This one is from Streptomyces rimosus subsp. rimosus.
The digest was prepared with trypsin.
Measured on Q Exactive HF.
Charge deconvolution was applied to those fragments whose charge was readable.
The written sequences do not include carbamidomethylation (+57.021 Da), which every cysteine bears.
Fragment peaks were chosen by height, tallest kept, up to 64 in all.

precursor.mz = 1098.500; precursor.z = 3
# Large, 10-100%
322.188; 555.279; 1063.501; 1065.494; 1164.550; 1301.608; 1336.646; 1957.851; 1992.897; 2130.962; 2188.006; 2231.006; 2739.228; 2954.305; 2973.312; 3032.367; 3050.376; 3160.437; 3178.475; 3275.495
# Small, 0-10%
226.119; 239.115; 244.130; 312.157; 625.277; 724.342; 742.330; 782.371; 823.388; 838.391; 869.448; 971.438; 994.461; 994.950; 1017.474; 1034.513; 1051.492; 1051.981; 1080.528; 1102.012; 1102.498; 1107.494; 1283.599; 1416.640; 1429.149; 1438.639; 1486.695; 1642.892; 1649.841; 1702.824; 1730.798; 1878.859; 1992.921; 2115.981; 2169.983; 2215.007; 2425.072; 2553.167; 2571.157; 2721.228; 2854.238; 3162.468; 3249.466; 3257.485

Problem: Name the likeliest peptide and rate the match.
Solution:
  DKPVDGTRPSPADSSGYFDHTPQNVGMDFR: 0.99

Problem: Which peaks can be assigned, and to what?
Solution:
- y9, 1063.501
- y2, 322.188
- y28, 3050.376
- b21, 2231.006
- y25, 2739.228
- y29, 3178.475
- y10, 1164.550
- y11, 1301.608
- b28-H2O, 2954.305
- y28-H2O, 3032.367
- y17, 1957.851
- b13, 1336.646
- b5, 555.279
- y29-H2O, 3160.437
- b19, 1992.897
- y11-H2O, 1283.599
- y5, 625.277
- y12, 1416.640
- b2-H2O, 226.119
- y7, 838.391
- b21-NH3++, 1107.494
- y22, 2425.072
- y25-H2O, 2721.228
- b8, 869.448
- b27++, 1429.149
- int(HT), 239.115
- b17, 1730.798
- y6, 724.342
- int(PVD), 312.157
- y26, 2854.238
- b2, 244.130

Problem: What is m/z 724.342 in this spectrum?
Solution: m/z 724.342 is assigned as y6, that is, the last 6 residues (VGMDFR), charge 1+.

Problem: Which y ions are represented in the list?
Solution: y2, y5, y6, y7, y9, y10, y11, y12, y17, y22, y25, y26, y28 and y29.